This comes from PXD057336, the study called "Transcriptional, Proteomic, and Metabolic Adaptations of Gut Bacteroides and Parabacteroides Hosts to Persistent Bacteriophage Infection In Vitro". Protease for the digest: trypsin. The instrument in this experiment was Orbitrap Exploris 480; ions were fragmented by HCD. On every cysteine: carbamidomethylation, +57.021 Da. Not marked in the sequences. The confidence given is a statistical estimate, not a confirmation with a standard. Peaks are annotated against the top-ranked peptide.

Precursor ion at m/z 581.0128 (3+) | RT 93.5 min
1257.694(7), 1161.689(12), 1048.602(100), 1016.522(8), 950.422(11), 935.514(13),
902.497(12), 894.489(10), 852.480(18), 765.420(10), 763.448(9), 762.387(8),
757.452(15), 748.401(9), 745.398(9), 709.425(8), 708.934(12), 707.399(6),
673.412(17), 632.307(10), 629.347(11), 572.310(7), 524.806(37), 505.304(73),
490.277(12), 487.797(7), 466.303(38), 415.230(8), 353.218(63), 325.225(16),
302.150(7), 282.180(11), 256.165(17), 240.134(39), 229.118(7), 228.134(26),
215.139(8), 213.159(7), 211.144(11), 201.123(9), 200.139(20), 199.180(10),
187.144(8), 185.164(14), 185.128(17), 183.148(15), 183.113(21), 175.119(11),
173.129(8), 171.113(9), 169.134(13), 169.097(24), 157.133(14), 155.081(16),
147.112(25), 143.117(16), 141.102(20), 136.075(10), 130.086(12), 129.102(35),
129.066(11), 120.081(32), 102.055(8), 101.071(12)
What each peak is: y1 +K 147.112, y7 852.480, y9 +PV 1048.602, y9^2 524.806, y10 +I 1161.689, y12^2 +AL 673.412, y13^2 +A 708.934, y14^2 +P 757.452, y14^3 505.304, b2 +GA 129.066, b3 +V 228.134, y1-18 129.102, y1-17 130.086, a2 101.071, a3 200.139, internal-PAA 240.134, internal-AAL 256.165, internal-PAAL 353.218, internal-PAALI 466.303, immonium Y 136.075
Ranked matches:
#1 GAVPAALIPVSIKDYVK, 99%
Mods: none
Mass error: -1.1 ppm
Intensity explained: 54%
Cleavages seen: 8 of 16
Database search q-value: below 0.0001
Species: Bacteroides intestinalis